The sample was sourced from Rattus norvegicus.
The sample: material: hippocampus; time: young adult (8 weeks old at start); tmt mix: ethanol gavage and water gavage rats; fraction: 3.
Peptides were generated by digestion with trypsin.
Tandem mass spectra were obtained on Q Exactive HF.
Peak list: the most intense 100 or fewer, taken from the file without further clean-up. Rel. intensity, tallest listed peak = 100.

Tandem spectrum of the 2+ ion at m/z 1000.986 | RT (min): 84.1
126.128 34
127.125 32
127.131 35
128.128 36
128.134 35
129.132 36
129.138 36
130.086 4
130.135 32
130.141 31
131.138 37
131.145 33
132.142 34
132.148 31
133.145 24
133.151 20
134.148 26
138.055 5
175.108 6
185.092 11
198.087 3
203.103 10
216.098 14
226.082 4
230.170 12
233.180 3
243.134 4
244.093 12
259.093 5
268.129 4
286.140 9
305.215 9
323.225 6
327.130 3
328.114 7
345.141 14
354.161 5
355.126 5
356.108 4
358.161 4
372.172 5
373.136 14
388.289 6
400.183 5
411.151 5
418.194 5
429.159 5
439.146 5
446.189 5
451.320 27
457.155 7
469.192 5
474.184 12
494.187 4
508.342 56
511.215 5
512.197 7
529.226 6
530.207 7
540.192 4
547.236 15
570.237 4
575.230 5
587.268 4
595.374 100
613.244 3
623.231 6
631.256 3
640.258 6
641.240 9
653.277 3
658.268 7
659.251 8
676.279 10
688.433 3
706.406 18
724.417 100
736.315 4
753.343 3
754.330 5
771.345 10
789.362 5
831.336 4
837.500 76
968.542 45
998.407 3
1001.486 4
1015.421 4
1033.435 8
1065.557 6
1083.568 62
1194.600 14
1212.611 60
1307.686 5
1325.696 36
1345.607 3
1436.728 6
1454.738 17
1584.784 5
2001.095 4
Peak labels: y1 = 451.320 | y2 = 508.342 | y3 = 595.374 | y4 = 724.417 | y5 = 837.500 | y6 = 968.542 | y7 = 1083.568 | y8 = 1212.611 | y9 = 1325.696 | y10 = 1454.738 | b2 = 203.103 | b4 = 418.194 | b5 = 547.236 | b6 = 676.279 | b7 = 789.362 | b9 = 1033.435 | y4-H2O = 706.406 | y7-H2O = 1065.557 | y8-H2O = 1194.600 | y9-H2O = 1307.686 | y10-H2O = 1436.728 | b2-H2O = 185.092 | b3-H2O = 286.140 | b4-H2O = 400.183 | b5-H2O = 529.226 | b5-NH3 = 530.207 | b6-H2O = 658.268 | b6-NH3 = 659.251 | b9-H2O = 1015.421 | a2 = 175.108 | int. TN-H2O = 198.087 | int. TN = 216.098 | int. NE-H2O = 226.082 | int. EL = 243.134 | int. NE = 244.093 | int. EE = 259.093 | int. TNE-H2O = 327.130 | int. TNE = 345.141 | int. NEE-H2O = 355.126 | int. LED = 358.161 | int. NEE = 373.136 | int. TTNE = 446.189 | int. TNEE = 474.184 | tag ion = 305.215 | tag reporter = 126.128 | tag reporter = 127.125 | tag reporter = 127.131 | tag reporter = 128.128 | tag reporter = 128.134 | tag reporter = 129.132 | tag reporter = 129.138 | tag reporter = 130.135 | tag reporter = 130.141 | tag reporter = 131.138 | tag reporter = 131.145 | tag reporter = 132.142 | tag reporter = 132.148 | tag reporter = 133.145 | tag reporter = 133.151 | tag reporter = 134.148
Proposed sequence: TTTNEELEDMLESGK(+304.21) - 99%
Mods: a TMTpro tag on K15; Matched intensity: 87%; Protein match: Syntaxin-1B (Stx1b, P61265); Observed mass: 1999.957 Da